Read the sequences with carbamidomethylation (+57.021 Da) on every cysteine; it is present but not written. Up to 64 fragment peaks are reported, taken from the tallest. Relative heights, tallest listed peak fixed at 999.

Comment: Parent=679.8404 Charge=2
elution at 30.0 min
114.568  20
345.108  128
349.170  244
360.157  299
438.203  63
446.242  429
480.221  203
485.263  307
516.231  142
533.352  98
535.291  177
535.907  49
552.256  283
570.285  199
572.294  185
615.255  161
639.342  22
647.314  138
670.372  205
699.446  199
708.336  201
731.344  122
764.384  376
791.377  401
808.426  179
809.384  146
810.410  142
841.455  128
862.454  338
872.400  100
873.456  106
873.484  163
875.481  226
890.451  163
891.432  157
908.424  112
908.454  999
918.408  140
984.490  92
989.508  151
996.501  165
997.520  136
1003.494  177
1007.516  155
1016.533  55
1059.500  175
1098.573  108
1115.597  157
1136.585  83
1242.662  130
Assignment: AAQGHSVGTVVEGF
P(correct): 0.90
Chemical formula: C59H91N17O20; Calculated mass: 1357.6626 Da; Error: +2.7 ppm; Bonds covered: 6 of 13; Protein match: UMP kinase (CHLRE_02g093950v5, A0A2K3E1F3); Species: Chlamydomonas reinhardtii; Measured neutral mass: 1357.666 Da; Residues the ladder does not order: A1-S6, V7-G8, G13-F14
Peak labels:
* 552.26 = b6
* 708.34 = b8
* 809.38 = b9
* 908.45 = b10
* 1007.52 = b11
* 1136.59 = b12
* 791.38 = b9-H2O
* 890.45 = b10-H2O
* 891.43 = b10-NH3
* 989.51 = b11-H2O

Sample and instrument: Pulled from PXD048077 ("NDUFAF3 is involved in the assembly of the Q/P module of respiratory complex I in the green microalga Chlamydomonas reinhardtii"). The sample was obtained from Chlamydomonas reinhardtii. Conditions of this sample: material: purified mitochondria; extract: immunoprecipitation eluate. Digestion of the proteins employed trypsin. Data acquired on Q Exactive.